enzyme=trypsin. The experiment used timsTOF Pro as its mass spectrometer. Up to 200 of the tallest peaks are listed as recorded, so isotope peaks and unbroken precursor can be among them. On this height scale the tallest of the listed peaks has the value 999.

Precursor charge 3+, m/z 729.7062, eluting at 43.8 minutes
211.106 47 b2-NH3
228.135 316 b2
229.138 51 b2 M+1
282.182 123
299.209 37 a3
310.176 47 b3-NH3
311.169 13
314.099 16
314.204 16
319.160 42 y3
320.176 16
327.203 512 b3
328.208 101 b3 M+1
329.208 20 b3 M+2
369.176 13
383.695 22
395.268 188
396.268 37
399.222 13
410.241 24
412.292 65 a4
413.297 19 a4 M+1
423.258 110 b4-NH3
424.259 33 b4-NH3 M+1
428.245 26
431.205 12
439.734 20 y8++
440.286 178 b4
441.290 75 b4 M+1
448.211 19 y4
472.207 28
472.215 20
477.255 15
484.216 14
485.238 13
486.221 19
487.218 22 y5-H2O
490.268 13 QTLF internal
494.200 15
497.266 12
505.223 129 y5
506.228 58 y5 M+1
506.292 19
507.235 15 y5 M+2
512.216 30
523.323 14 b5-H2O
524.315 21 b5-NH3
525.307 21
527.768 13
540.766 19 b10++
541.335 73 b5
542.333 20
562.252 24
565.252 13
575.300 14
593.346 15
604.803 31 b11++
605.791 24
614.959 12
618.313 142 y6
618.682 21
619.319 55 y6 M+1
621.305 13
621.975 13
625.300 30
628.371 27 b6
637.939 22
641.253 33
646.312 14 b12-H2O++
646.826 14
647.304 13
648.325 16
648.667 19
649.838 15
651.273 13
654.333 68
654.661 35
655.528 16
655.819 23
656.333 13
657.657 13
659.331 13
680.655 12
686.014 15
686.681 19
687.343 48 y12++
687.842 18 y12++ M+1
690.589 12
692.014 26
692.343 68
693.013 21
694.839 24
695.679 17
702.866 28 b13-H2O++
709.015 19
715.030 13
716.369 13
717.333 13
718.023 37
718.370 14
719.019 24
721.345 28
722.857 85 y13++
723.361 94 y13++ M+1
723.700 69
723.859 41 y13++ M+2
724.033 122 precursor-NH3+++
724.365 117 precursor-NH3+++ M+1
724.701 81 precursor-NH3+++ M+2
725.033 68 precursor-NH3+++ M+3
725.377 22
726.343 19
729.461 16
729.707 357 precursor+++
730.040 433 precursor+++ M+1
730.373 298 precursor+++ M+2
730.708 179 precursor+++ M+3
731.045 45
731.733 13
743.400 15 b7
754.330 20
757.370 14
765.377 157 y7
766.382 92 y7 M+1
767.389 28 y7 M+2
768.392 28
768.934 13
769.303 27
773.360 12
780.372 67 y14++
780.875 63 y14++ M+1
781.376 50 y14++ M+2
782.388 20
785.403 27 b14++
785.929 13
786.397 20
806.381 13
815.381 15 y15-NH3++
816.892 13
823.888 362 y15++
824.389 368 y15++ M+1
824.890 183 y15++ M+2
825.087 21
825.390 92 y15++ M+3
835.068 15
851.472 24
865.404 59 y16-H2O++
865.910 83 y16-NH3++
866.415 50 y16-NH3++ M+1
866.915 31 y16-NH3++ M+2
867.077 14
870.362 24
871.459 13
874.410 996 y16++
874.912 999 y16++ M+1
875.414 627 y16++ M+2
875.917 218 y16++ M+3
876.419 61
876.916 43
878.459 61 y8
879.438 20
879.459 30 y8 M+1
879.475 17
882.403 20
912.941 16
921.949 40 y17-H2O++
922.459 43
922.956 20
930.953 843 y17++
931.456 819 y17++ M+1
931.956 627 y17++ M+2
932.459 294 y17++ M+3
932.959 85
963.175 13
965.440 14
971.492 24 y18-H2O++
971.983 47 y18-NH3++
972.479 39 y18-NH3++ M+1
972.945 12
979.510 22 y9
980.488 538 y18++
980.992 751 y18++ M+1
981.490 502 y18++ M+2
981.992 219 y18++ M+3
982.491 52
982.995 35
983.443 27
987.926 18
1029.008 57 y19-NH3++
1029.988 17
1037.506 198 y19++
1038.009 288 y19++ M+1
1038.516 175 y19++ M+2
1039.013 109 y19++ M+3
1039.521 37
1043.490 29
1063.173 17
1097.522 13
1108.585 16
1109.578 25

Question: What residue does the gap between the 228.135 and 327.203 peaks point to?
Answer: They sit 99.068 apart, and that matches valine (V) (residue mass 99.068).

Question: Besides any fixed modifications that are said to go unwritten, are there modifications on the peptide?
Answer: No reportable modification.

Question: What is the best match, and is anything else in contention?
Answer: INVLTSDAHEQTLFLGEDGK [firm, 99%]

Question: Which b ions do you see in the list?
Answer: b2, b3, b4, b5, b6, b7, b10, b11 and b14.